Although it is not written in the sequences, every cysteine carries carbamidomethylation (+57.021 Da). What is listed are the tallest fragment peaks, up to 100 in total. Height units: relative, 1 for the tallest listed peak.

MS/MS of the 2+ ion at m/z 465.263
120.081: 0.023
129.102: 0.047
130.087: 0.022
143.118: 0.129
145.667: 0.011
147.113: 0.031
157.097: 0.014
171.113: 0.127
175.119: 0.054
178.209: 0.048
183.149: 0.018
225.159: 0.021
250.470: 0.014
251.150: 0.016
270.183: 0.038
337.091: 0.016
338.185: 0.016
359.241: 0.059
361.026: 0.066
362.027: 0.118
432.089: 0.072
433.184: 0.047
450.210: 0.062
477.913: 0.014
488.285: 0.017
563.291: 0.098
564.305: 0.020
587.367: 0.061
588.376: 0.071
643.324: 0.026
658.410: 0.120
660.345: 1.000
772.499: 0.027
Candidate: GLVPLW[Dioxidation]GR - 90%
Share of listed intensity explained: 63% | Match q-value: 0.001 | Source protein: Phosphate carrier protein, mitochondrial (LOC113492332, A0A7E5VBD8) | Position in protein: 212-219 | Organism: Trichoplusia ni | Order taken from the database: G1-L2, W6-G7
Identified fragments: 660.345 (y5), 143.118 (a2), 171.113 (b2), 563.291 (y4), 450.210 (y3), 175.119 (y1), 433.184 (y3-17), 270.183 (b3), 643.324 (y5-17)

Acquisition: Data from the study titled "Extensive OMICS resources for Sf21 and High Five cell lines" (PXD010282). Species listed for the study: Spodoptera frugiperda and Trichoplusia ni. The sample: strain: High Five; material: cells; extract: tryptic peptides, high pH reversed-phase prefractionated; method: MaxQuant Andromeda peak list, HCD FTMS. Proteins were cut into peptides with trypsin. Charge deconvolution was applied to those fragments whose charge was readable.